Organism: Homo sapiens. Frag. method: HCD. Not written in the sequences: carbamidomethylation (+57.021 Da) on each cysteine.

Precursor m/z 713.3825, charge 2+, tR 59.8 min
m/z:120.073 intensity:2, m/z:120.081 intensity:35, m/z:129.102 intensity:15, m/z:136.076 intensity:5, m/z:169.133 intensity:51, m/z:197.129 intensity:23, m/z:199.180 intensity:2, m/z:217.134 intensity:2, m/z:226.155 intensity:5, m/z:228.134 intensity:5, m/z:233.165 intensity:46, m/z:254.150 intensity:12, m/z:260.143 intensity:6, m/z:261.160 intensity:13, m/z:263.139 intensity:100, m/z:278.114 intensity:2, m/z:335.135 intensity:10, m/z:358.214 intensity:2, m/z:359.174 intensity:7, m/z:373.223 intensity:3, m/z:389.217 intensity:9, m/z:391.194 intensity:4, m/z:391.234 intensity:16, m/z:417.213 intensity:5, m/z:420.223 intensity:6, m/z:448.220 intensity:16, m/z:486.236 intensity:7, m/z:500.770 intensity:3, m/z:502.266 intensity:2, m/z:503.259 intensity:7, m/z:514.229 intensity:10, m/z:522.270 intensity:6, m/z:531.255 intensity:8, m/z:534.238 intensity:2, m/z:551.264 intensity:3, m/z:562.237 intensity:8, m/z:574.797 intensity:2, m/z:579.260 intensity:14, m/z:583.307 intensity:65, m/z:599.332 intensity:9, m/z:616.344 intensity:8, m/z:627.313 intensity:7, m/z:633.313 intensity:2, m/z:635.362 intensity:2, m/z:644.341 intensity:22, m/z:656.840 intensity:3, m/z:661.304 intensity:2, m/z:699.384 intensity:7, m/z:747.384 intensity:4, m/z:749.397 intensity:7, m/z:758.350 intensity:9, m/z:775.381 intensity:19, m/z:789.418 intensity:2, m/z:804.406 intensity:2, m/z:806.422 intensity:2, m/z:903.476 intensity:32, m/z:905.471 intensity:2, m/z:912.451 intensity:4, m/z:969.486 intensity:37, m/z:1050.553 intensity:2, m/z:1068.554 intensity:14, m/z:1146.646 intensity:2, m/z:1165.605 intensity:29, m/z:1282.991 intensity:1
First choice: LFPVGYNLMKPF [0.99]
Modified residues: none
Molecular formula: C71H104N14O15S
Error: -1.5 ppm
Cleavages seen: 9 of 11
Protein match: SEC14-like protein 3 (SEC14L3, Q9UDX4)
Neutral mass: 1424.750 Da
Order not fixed by the main ion series: G5-Y6, P11-F12
Peak identities: 120.081 [imm(F)], 136.076 [imm(Y)], 169.133 [PV-CO internal], 197.129 [PV internal], 226.155 [KP internal], 228.134 [NL internal], 233.165 [a2], 254.150 [PVG internal], 260.143 [MK internal], 261.160 [b2], 263.139 [y2], 278.114 [YN internal], 335.135 [GYN internal], 358.214 [b3], 359.174 [NLM internal], 373.223 [y3-H2O], 391.234 [y3], 417.213 [PVGY internal], 448.220 [y7-NH3++], 522.270 [y4], 531.255 [PVGYN internal], 574.797 [y10-NH3++], 583.307 [y10++], 635.362 [y5], 644.341 [PVGYNL internal], 656.840 [y11++], 749.397 [y6], 969.486 [y8], 1068.554 [y9], 1165.605 [y10]